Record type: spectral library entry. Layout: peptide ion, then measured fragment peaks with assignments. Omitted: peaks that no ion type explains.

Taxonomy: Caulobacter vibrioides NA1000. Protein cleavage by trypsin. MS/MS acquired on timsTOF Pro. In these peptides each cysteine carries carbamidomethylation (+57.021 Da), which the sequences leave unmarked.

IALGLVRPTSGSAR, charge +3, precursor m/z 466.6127
BEGIN PEAKS
298.213:3 (b3)
338.173:5 (y7²⁺)
355.233:5 (b4)
407.709:6 (y8-NH3²⁺)
477.247:3 (y5)
513.305:3 (y10-H2O²⁺)
522.296:11 (y10²⁺)
561.273:6 (y6-NH3)
607.354:63 (y12²⁺)
642.874:32 (y13²⁺)
657.341:3 (y7-H2O)
675.344:42 (y7)
814.416:10 (y8-NH3)
913.496:5 (y9-NH3)
930.519:17 (y9)
1083.590:4 (y11-NH3)
1100.617:100 (y11)
END PEAKS
Match confidence: 0.99

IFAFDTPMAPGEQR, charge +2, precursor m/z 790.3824
BEGIN PEAKS
233.164:9 (a2)
261.158:25 (b2)
303.178:4 (y2)
332.195:20 (b3)
334.140:8 (int. AFD)
435.187:11 (int. AFDT)
443.215:4 (y8²⁺)
451.269:6 (a4)
479.262:12 (b4)
481.208:9 (int. FAFD)
493.741:5 (y9²⁺)
586.296:63 (y5)
594.294:12 (b5)
651.295:3 (y12-H2O²⁺)
651.801:3 (y12-NH3²⁺)
657.332:24 (y6)
667.345:6 (a6)
677.324:6 (b6-H2O)
695.335:5 (b6)
774.392:5 (b7-H2O)
788.368:8 (y7)
885.426:100 (y8)
976.461:3 (b9-H2O)
986.472:22 (y9)
994.470:10 (b9)
1101.504:32 (y10)
1230.553:7 (y11-H2O)
1248.564:5 (y11)
1319.611:17 (y12)
1448.671:5 (y13-H2O)
1466.653:12 (y13)
1579.752:13 (p)
END PEAKS
Match confidence: 0.99

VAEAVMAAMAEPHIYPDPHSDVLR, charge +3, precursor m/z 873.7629
BEGIN PEAKS
235.118:3 (int. PH)
300.155:16 (b3)
343.195:7 (a4)
371.192:37 (b4)
412.231:5 (y7²⁺)
442.263:17 (a5)
470.258:28 (b5)
518.268:6 (y9²⁺)
601.296:13 (b6)
672.337:16 (b7)
711.342:4 (b14²⁺)
743.377:8 (b8)
773.395:7 (y13²⁺)
773.894:9 (y13²⁺ 13C)
823.442:25 (y7)
867.750:3 (p-H2O³⁺)
1035.524:5 (y9)
1074.493:3 (b11)
1225.096:5 (y22²⁺)
1674.834:10 (y14)
1876.896:26 (y16)
1947.935:23 (y17)
2018.968:58 (y18)
2150.011:100 (y19)
2249.082:36 (y20)
2320.118:33 (y21)
END PEAKS
Match confidence: 0.99

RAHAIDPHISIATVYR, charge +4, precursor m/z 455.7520
BEGIN PEAKS
300.155:6 (b8³⁺)
321.155:19 (y2-NH3)
337.204:5 (a3)
338.177:5 (y2)
348.173:6 (b3-NH3)
365.204:26 (b3)
366.865:5 (b10³⁺)
367.202:6 (b10³⁺ 13C)
408.246:22 (a4)
420.230:7 (y3-NH3)
436.244:53 (b4)
530.297:9 (y9²⁺)
538.299:29 (y4)
591.319:5 (y5-H2O)
609.336:54 (y5)
664.352:100 (b6)
722.423:9 (y6)
761.407:19 (b7)
809.448:30 (y7)
898.471:31 (b8)
922.530:9 (y8)
END PEAKS
Match confidence: 0.99